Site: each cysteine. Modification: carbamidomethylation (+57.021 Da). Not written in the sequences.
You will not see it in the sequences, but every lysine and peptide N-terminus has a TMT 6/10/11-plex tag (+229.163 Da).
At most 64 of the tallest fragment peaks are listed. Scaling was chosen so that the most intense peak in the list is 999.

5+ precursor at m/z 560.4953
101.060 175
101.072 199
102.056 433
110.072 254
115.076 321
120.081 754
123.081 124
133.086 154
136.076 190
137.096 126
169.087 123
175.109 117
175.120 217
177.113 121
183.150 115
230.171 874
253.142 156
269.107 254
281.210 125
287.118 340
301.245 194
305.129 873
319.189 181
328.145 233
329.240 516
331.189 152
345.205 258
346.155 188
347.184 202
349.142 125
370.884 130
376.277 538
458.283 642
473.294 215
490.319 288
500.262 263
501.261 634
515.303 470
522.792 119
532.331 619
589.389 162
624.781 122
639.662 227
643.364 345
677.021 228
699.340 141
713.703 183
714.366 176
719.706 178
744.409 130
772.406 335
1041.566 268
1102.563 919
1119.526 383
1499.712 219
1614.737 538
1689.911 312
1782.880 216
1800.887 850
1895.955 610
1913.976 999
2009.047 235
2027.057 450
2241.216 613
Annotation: 376.277 y_1, 490.319 y_2, 589.389 y_3, 1800.887 y_13, 1913.976 y_14, 2027.057 y_15, 329.240 b_1, 458.283 b_2, 515.303 b_3, 643.364 b_4, 772.406 b_5, 473.294 y_2-NH3, 1782.880 y_13-H2O, 1895.955 y_14-H2O, 2009.047 y_15-H2O, 301.245 a_1, 744.409 a_5, 101.072 imm(Q), 102.056 imm(E), 230.171 whole tag
Top hit: VEGQELLVMREEDIMAVVNK with a calcium ion in place of two protons (+37.947 Da) (unlocalised)
P(correct): 0.90
From protein: Co-chaperonin GroES (groES, Q0KDR8) | Residues: 77-96 | Taxon: Cupriavidus necator | Observed mass: 2797.440 Da

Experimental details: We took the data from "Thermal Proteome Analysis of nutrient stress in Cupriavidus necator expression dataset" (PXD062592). Source species: Cupriavidus necator H16. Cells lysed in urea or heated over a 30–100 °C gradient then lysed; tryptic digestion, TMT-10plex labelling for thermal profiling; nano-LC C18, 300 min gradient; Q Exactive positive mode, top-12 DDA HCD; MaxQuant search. Digestion protease: trypsin. MS instrument: Q Exactive. The software merged each recognised isotope cluster into one peak at charge 1.